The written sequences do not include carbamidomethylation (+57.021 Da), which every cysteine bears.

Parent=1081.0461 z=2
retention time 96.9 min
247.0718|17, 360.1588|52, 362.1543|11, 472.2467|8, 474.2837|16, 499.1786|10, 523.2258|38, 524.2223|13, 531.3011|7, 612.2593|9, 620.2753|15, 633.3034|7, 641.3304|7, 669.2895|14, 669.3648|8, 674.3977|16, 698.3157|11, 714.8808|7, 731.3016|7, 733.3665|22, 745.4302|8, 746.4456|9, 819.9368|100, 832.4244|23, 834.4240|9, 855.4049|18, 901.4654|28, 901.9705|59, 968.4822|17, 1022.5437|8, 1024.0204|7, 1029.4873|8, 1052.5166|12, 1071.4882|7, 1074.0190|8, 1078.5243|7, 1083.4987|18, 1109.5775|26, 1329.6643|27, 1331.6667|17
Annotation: 474.2837 (y3+), 674.3977 (y5+), 745.4302 (y6+), 1022.5437 (y8+), 1109.5775 (y9+), 1329.6643 (y11+), 714.8808 (y12++), 819.9368 (y14++), 901.4654 (y15++), 247.0718 (b2+), 360.1588 (b3+), 523.2258 (b4+), 620.2753 (b5+), 733.3665 (b6+), 832.4244 (b7+), 1052.5166 (b9+), 901.9705 (y15++ isotope)
Interpretation: DMLYPIVGYSNYASILWR - high, 99%
Mods: none
Molecular formula: C102H149N23O27S
Precursor error: +2.9 ppm

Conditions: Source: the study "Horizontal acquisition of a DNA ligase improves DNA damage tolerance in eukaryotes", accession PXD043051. Organism: Adineta vaga. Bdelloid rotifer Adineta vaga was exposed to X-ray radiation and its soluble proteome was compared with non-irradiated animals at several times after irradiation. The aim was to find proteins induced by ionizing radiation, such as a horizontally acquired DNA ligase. Sample details: material: whole animal soluble protein extract. Digestion: trypsin. Recorded on timsTOF Pro.